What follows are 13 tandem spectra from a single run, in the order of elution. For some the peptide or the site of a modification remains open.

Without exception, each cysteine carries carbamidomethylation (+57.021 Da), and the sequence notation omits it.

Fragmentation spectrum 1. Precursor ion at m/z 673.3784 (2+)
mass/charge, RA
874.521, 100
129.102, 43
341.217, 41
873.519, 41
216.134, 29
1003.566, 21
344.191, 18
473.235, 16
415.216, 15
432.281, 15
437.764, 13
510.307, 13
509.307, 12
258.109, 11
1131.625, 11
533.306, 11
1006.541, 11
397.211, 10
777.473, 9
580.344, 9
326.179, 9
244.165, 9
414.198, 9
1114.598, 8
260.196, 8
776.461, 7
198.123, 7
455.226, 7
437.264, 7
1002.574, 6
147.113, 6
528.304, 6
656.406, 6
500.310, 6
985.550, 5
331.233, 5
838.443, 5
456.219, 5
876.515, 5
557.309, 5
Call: SKQEPPVAPAPPK (confidence 99%)
Annotated peaks:
- y1+ +K, 147.113
- y2+ +P, 244.165
- y3+ +P, 341.217
- y5+ +PA, 509.307
- y6+ +A, 580.344
- y8+ +PV, 776.461
- y9+ +P, 873.519
- y9++, 437.264
- b2+ +SK, 216.134
- b3+ +Q, 344.191
- b4+ +E, 473.235
- y1-H2O+, 129.102
- b2-H2O+, 198.123
- b3-H2O+, 326.179
- b4-H2O+, 455.226
- QE internal, 258.109
- PPVAPA internal, 533.306

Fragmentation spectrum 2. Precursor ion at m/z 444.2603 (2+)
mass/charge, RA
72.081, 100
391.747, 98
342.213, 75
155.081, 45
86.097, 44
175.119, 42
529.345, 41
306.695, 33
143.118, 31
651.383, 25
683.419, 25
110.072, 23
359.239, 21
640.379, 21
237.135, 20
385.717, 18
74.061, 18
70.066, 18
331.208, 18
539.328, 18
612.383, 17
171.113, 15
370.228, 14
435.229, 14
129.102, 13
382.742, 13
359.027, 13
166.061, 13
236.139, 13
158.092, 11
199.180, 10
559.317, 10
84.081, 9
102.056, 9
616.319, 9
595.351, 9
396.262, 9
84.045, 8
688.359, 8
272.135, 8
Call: VHTVIYR (confidence 75%)
Annotated peaks:
- y1+ +R, 175.119
- y5+, 651.383
- b2+ +VH, 237.135
- y1-NH3+, 158.092
- y6-H2O++, 385.717
- V immonium, 72.081
- T immonium, 74.061
- L/I immonium, 86.097
- H immonium, 110.072

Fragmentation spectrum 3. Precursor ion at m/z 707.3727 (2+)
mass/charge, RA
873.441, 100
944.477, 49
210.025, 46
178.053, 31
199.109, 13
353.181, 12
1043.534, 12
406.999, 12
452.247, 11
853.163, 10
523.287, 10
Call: TPATVAPAASAAETR (confidence 90%)
Annotated peaks:
- y7++, 353.181
- y9+ +PA, 873.441
- y10+ +A, 944.477
- y11+ +V, 1043.534
- b2+ +TP, 199.109
- b5-H2O+, 452.247
- b6-H2O+, 523.287

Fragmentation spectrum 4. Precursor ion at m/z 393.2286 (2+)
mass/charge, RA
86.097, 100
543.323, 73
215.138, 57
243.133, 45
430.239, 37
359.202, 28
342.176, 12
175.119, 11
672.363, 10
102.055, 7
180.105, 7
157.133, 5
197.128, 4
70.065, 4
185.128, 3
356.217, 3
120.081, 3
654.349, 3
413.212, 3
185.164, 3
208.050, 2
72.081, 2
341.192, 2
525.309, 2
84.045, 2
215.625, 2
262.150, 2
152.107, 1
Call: LEIAPSR (confidence 99%)
Annotated peaks:
- y1+ +R, 175.119
- y2+ +S, 262.150
- y3+ +P, 359.202
- y4+ +A, 430.239
- y4++, 215.625
- y5+ +I, 543.323
- y6+ +E, 672.363
- b2+ +LE, 243.133
- b3+ +I, 356.217
- y3-H2O+, 341.192
- y3-NH3+, 342.176
- y4-NH3+, 413.212
- y5-H2O+, 525.309
- y6-H2O+, 654.349
- a2+, 215.138
- IA-CO internal, 157.133
- IA internal, 185.128
- P immonium, 70.065
- E-H2O immonium, 84.045
- L/I immonium, 86.097
- E immonium, 102.055

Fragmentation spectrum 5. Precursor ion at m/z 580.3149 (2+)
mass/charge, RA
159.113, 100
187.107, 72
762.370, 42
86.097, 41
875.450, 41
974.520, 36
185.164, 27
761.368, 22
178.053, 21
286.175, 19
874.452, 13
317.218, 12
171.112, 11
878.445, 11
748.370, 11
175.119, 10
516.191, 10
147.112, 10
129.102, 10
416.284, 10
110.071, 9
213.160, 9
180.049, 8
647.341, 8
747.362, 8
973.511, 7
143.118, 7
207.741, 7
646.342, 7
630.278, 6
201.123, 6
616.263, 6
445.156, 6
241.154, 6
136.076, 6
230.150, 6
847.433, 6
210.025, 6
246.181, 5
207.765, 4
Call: SVVIDDDVAVK (confidence 99%)
Annotated peaks:
- y1+ +K, 147.112
- y2+ +V, 246.181
- y3+ +A, 317.218
- y4+ +V, 416.284
- y6+ +DD, 646.342
- y7+ +D, 761.368
- y8+ +I, 874.452
- y9+ +V, 973.511
- b2+ +SV, 187.107
- b3+ +V, 286.175
- y1-H2O+, 129.102
- a2+, 159.113
- VA-CO internal, 143.118
- VA internal, 171.112
- VI-CO internal, 185.164
- VI internal, 213.160
- DDDV internal, 445.156
- L/I immonium, 86.097

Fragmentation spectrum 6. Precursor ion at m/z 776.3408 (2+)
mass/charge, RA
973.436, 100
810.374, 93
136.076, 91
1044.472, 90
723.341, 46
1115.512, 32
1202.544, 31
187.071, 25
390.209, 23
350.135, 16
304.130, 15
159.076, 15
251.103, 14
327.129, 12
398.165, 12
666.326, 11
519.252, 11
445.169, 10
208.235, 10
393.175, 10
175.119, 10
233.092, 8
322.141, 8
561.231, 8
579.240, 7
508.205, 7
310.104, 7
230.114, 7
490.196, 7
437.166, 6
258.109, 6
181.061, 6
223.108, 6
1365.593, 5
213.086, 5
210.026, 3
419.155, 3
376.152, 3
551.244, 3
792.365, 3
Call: GEYSAAYSGFEGSAR (confidence 99%)
Annotated peaks:
- y1+ +R, 175.119
- y4+ +GSA, 390.209
- y5+ +E, 519.252
- y6+ +F, 666.326
- y7+ +G, 723.341
- y8+ +S, 810.374
- y9+ +Y, 973.436
- y10+ +A, 1044.472
- y11+ +A, 1115.512
- y12+ +S, 1202.544
- b2+ +GE, 187.071
- b3+ +Y, 350.135
- b4+ +S, 437.166
- b5+ +A, 508.205
- b6+ +A, 579.240
- y8-H2O+, 792.365
- b4-H2O+, 419.155
- b5-H2O+, 490.196
- b6-H2O+, 561.231
- a2+, 159.076
- a3+, 322.141
- a6+, 551.244
- YS-CO internal, 223.108
- SAA internal, 230.114
- YS-H2O internal, 233.092
- YS internal, 251.103
- YSAA internal, 393.175
- Y immonium, 136.076

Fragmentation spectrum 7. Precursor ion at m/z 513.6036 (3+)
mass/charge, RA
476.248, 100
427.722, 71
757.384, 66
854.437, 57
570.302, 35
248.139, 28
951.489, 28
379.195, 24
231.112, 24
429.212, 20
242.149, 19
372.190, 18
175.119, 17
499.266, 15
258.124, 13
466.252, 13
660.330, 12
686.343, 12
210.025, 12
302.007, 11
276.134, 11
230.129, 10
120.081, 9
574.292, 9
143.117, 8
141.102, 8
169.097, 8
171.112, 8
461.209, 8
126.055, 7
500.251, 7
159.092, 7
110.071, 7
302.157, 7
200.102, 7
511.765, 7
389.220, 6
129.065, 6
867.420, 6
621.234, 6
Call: QFLGAAPPPGHGPHR (confidence 99%)
Annotated peaks:
- y1+ +R, 175.119
- y4+ +GPH, 466.252
- y5++ +H, 302.157
- y6+ +G, 660.330
- y7+ +P, 757.384
- y7++, 379.195
- y8+ +P, 854.437
- y8++, 427.722
- y9+ +P, 951.489
- y9++, 476.248
- y10++ +A, 511.765
- b2+ +QF, 276.134
- b3+ +L, 389.220
- b2-H2O+, 258.124
- b3-NH3+, 372.190
- b4-NH3+, 429.212
- b5-H2O+, 499.266
- b5-NH3+, 500.251
- b6-H2O+, 570.302
- a2+, 248.139
- GA internal, 129.065
- AP-CO internal, 141.102
- LG-CO internal, 143.117
- AP internal, 169.097
- LG internal, 171.112
- GAA internal, 200.102
- LGA internal, 242.149
- H immonium, 110.071
- F immonium, 120.081

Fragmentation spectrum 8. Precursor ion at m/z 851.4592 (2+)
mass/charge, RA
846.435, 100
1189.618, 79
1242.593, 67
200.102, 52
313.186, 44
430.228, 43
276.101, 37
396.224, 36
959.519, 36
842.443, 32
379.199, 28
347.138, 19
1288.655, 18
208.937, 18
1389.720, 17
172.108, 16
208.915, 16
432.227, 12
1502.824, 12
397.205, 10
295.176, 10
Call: QAITVTELPYGVGPEK (confidence 90%)
Annotated peaks:
- y4+, 430.228
- y8+, 846.435
- y9+ +L, 959.519
- y11+ +TE, 1189.618
- y13+ +TV, 1389.720
- y14+ +I, 1502.824
- b2+ +QA, 200.102
- b3+ +I, 313.186
- b3-H2O+, 295.176
- b4-H2O+, 396.224
- b4-NH3+, 397.205
- a2+, 172.108
- p-H2O++, 842.443

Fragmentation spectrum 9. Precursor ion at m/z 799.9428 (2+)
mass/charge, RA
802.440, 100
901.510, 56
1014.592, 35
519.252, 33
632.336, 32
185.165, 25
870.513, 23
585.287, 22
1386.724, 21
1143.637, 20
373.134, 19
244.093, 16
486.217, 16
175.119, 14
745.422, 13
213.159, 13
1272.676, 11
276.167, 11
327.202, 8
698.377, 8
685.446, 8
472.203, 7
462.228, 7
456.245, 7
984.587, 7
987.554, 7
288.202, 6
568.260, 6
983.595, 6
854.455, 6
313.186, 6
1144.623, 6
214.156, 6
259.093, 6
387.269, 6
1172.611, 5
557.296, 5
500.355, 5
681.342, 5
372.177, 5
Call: IVNEELVGILGGETR (confidence 99%)
Annotated peaks:
- y1+ +R, 175.119
- y2+ +T, 276.167
- y4+ +GE, 462.228
- y5+ +G, 519.252
- y6+ +L, 632.336
- y7+ +I, 745.422
- y8+ +G, 802.440
- y9+ +V, 901.510
- y10+ +L, 1014.592
- y11+ +E, 1143.637
- y12+ +E, 1272.676
- y13+ +N, 1386.724
- b2+ +IV, 213.159
- b3+ +N, 327.202
- b4+ +E, 456.245
- b5+ +E, 585.287
- b6+ +L, 698.377
- b8+ +VG, 854.455
- b5-NH3+, 568.260
- b6-NH3+, 681.342
- a2+, 185.165
- a5+, 557.296
- NE internal, 244.093
- EE internal, 259.093
- EEL internal, 372.177
- NEE internal, 373.134
- VNEE internal, 472.203
- NEEL internal, 486.217
Another precursor seems to contribute: APHLPFDSTSTEELGQNALVIR [z=3] - y2+ 288.202, y3+ 387.269, y4+ 500.355, y8+ 870.513, y9+ 983.595

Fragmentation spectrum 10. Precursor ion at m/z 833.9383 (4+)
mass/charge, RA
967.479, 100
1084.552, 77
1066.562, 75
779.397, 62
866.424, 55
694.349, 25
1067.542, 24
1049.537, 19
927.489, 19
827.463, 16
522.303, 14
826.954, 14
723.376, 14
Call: AHAAELTPADPVRPLLSNADGAVVTSGAEYLAR (confidence 90%)
Annotated peaks:
- y4+, 522.303
- y7+ +GAE, 779.397
- y8+ +S, 866.424
- y9+ +T, 967.479
- y10+ +V, 1066.562
- b7+, 694.349
- b16++, 826.954
- b18++ +SN, 927.489
- b22++, 1084.552
- b22+++, 723.376
- y10-NH3+, 1049.537

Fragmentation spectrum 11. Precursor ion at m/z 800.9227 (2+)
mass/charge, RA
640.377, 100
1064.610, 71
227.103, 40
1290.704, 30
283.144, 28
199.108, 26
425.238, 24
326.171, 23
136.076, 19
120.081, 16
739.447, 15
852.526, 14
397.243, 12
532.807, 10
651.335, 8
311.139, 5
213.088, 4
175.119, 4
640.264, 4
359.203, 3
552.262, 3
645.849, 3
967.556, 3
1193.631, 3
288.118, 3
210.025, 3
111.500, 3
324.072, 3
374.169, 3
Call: YFPEPDLVPIAPSR (confidence 99%)
Annotated peaks:
- y1+ +R, 175.119
- y3+ +PS, 359.203
- y6+ +PIA, 640.377
- y7+ +V, 739.447
- y8+ +L, 852.526
- y9+ +D, 967.556
- y10+ +P, 1064.610
- y10++, 532.807
- y12+ +PE, 1290.704
- y12++, 645.849
- b2+ +YF, 311.139
- a2+, 283.144
- PE-CO internal, 199.108
- PD internal, 213.088
- PE internal, 227.103
- PDL internal, 326.171
- FPE internal, 374.169
- PDLV internal, 425.238
- PEPDL internal, 552.262
- PEPDLV internal, 651.335
- F immonium, 120.081
- Y immonium, 136.076

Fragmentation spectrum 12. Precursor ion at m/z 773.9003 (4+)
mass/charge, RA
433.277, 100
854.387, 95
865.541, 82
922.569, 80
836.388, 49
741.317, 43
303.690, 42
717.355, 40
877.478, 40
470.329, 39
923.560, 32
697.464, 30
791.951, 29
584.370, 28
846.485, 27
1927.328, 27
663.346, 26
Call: GSSAHEATIIGDTVGDPFKDTAGPAINPLIK (confidence 90%)
Annotated peaks:
- y4+, 470.329
- y5+ +N, 584.370
- y6+ +I, 697.464
- y8+ +PA, 865.541
- y8++, 433.277
- y9+ +G, 922.569
- y17++, 877.478
- b8+, 741.317
- b9+ +I, 854.387
- b9-H2O+, 836.388

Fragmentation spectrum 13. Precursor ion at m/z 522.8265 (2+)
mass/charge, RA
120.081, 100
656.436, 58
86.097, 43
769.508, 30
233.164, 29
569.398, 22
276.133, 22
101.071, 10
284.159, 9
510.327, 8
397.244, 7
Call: GAFISPVLLK (confidence 90%)
Annotated peaks:
- y5+, 569.398
- y6+ +S, 656.436
- y7+ +I, 769.508
- b3+ +GAF, 276.133
- a2+, 101.071
- SPV internal, 284.159
- ISPV internal, 397.244
- L/I immonium, 86.097
- F immonium, 120.081

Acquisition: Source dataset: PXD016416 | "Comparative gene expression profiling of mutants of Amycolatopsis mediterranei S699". Sample species: Amycolatopsis mediterranei S699. Conditions of this sample: material: cells. The enzyme used for digestion was trypsin. The mass spectrometer used for acquisition was Q Exactive.